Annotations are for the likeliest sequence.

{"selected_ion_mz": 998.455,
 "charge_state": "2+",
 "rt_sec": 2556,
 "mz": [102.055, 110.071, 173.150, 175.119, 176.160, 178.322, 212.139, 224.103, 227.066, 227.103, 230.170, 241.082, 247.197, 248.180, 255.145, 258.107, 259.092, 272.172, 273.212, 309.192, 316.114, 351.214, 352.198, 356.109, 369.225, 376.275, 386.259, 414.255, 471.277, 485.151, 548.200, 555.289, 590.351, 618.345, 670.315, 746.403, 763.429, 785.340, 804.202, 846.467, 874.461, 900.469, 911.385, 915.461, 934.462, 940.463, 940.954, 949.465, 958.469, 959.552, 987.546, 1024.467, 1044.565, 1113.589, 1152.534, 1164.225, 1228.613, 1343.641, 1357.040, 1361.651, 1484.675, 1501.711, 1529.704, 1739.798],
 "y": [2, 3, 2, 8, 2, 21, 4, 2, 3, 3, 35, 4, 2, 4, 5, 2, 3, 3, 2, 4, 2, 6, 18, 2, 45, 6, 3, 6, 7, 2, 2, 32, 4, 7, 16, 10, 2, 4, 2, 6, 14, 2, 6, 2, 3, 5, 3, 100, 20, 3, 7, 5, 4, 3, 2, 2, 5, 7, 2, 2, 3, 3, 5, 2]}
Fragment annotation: 175.119 -> y1, 272.172 -> y2, 369.225 -> y3, 555.289 -> y5, 670.315 -> y6, 785.340 -> y7, 414.255 -> b2, 471.277 -> b3, 618.345 -> b4, 746.403 -> b5, 874.461 -> b6, 987.546 -> b7, 1044.565 -> b8, 255.145 -> y2-NH3, 351.214 -> y3-H2O, 352.198 -> y3-NH3, 911.385 -> y9-H3PO4, 1024.467 -> y10-H3PO4, 1152.534 -> y11-H3PO4, 1484.675 -> y14-H3PO4, 1113.589 -> b9-H3PO4, 1228.613 -> b10-H3PO4, 1343.641 -> b11-H3PO4, 1529.704 -> b13-H3PO4, 386.259 -> a2, 590.351 -> a4, 846.467 -> a6, 959.552 -> a7, 949.465 -> precursor-H3PO4++, 227.103 -> int(EP), 102.055 -> imm. E, 230.170 -> cleaved tag
Proposed sequence: [TMT6plex]-PSGFQQIGS[Phospho]DDGEPPR
How sure: near certain, 99%
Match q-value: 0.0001 | Protein match: Solute carrier family 2, facilitated glucose transporter member 4 (Slc2a4, P14142) | Position in protein: 2-17 | Observed mass: 1994.895 Da

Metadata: The sample was obtained from Mus musculus. Protein cleavage by trypsin. Spectra were acquired on Orbitrap Fusion Lumos.